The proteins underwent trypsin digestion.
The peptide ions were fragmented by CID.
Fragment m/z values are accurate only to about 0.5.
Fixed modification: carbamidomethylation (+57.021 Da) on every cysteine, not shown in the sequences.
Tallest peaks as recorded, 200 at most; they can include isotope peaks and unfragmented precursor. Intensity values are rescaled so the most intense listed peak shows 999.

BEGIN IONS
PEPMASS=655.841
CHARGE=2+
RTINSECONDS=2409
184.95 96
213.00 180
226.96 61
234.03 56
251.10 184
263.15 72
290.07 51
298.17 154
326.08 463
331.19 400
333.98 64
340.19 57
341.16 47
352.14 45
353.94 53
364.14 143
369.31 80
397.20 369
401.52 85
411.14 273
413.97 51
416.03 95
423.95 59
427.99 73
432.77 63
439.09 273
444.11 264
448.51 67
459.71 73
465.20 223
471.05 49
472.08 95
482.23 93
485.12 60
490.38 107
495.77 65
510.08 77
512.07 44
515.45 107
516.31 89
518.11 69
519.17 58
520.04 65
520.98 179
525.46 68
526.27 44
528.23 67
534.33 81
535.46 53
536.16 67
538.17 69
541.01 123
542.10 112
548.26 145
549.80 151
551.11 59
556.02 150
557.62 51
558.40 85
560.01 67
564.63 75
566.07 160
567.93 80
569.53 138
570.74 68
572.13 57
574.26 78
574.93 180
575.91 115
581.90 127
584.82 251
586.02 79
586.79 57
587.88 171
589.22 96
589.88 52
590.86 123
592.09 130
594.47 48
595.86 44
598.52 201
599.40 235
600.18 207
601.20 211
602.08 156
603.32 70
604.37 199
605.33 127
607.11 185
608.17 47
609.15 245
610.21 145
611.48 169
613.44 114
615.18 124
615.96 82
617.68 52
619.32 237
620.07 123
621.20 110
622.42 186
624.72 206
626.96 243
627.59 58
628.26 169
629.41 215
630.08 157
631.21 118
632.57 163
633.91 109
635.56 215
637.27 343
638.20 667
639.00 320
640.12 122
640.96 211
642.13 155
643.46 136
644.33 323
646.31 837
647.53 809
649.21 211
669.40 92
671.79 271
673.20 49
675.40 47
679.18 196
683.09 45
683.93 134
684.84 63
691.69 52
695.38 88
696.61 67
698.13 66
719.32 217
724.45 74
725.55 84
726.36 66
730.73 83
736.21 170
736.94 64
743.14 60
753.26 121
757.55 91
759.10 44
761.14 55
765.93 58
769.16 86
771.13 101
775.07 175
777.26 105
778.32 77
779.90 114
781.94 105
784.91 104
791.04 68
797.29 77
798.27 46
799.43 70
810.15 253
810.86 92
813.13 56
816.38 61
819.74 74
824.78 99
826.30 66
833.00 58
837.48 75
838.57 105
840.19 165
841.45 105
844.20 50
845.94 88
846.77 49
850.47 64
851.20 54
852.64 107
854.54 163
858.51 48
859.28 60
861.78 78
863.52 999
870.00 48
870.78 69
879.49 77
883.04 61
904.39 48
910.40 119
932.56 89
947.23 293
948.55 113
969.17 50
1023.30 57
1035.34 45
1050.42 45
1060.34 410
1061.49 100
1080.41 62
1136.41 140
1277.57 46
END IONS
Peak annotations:
  290.07 y2 +DR
  646.31 y6
  775.07 y7 +E
  947.23 y9 +GD
  1060.34 y10 +I
  251.10 b2 +LH
  364.14 b3 +I
  536.16 b5 +GD
  736.21 b7 +EA
  1136.41 b11
  518.11 b5-H2O
  1061.49 y10 13C
Leading candidate: LHIGDEATALDR
Conf.: fairly high, 95%
Modified residues: none | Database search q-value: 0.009 | Residues the ladder does not order: L1-H2, G4-D5, T8-L10